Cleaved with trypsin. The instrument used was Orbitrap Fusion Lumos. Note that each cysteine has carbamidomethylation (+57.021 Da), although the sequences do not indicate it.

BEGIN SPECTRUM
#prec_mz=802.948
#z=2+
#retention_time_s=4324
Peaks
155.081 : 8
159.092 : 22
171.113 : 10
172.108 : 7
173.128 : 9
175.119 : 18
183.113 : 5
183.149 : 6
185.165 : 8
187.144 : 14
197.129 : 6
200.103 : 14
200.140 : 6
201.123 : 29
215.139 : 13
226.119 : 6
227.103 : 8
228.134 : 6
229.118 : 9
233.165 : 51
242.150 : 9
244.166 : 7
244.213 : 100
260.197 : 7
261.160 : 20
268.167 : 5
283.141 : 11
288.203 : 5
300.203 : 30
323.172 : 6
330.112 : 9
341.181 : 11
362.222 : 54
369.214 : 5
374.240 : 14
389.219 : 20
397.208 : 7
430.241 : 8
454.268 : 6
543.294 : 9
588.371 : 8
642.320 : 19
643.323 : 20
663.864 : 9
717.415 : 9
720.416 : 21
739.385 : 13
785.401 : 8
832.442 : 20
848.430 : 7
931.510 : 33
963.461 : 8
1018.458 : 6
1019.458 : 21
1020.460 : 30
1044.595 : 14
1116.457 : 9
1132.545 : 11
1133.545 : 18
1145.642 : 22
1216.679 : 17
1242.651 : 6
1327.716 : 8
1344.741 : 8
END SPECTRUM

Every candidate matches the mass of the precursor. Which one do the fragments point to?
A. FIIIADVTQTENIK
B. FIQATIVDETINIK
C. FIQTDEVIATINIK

Option B: FIQATIVDETINIK. Looking at matched b and y ions, we get 4 for A, 12 for B and 7 for C.

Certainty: 99%
Peak labels: y2+ = 260.197; y3+ = 374.240; y5+ = 588.371; y6+ = 717.415; y7+ = 832.442; y8+ = 931.510; y9+ = 1044.595; y10+ = 1145.642; y11+ = 1216.679; y12+ = 1344.741; b2+ = 261.160; b3+ = 389.219; y12-NH3+ = 1327.716; y12-H2O++ = 663.864; y13-H2O++ = 720.416; b5-H2O+ = 543.294; a2+ = 233.165